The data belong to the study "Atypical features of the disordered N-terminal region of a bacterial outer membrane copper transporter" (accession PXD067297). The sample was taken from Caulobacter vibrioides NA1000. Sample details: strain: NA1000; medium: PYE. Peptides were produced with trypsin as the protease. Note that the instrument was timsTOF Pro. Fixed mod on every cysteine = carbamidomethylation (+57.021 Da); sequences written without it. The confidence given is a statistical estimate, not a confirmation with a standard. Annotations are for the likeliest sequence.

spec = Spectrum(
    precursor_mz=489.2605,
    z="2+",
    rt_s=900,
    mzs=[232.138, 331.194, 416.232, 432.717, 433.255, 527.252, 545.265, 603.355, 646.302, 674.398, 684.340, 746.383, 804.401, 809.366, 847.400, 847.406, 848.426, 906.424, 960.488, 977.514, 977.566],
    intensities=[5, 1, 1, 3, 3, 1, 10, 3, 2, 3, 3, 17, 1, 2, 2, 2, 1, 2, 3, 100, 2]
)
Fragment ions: 232.138: y2, 545.265: y5, 432.717: y7²⁺, 433.255: b3, 746.383: b6, 527.252: y5-H2O, 684.340: y6-NH3, 847.406: y7-NH3, 416.232: b3-NH3, 977.514: precursor
Possible sequences: {"LYRPTDGR": "likely"}